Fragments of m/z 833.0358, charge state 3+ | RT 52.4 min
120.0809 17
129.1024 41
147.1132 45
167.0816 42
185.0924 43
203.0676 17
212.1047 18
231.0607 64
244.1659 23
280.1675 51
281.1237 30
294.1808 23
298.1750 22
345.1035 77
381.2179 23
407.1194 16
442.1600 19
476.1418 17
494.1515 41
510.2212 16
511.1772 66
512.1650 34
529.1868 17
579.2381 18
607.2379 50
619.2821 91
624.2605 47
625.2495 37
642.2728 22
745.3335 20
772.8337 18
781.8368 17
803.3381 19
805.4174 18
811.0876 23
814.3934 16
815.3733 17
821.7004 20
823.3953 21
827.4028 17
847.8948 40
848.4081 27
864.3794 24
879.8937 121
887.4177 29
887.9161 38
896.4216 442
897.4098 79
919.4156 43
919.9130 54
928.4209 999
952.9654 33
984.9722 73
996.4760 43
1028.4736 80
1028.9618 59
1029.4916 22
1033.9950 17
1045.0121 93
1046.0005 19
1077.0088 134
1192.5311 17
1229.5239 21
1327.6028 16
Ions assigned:
y1 +K: 147.1132
y2 +F: 294.1808
y3 +S: 381.2179
y7: 803.3381
y11: 1229.5239
y15++: 879.8937
y16++ +P: 928.4209
y17++ +L: 984.9722
y18++ +S: 1028.4736
y19++ +P: 1077.0088
b2 +DD: 231.0607
b3 +N: 345.1035
b4 +P: 442.1600
b5 +S: 529.1868
b6 +L: 642.2728
b15++: 847.8948
y1-H2O: 129.1024
y16-CH4SO++: 896.4216
y16-H2O++: 919.4156
y16-NH3++: 919.9130
y17-CH4SO++: 952.9654
y18-CH4SO++: 996.4760
y19-CH4SO++: 1045.0121
b5-H2O: 511.1772
b5-NH3: 512.1650
b6-H2O: 624.2605
b6-NH3: 625.2495
a2: 203.0676
int. PS-H2O: 167.0816
int. PS: 185.0924
int. NP: 212.1047
int. PSL-H2O: 280.1675
int. PSL: 298.1750
Imm-F: 120.0809
Suggested sequence: DDNPSLPPFERPEAEAM(ox)CTSFK, 98%
Mods: oxidation on M17
Formula: C107H161N27O38S2
Calculated mass: 2496.0937 Da
Precursor error: -3.3 ppm
Explained intensity: 78%
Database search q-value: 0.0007
Precursor neutral mass: 2496.086 Da

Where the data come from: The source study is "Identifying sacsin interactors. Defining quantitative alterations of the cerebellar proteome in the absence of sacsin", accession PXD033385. The study's record names Homo sapiens and Mus musculus. Sample details: strain: C57BL/6; material: cerebellum; genotype: wild type; extract: whole tissue lysate (8 M urea); method: Orbitrap Exploris 480. Protease: trypsin. MS/MS fragmentation: HCD.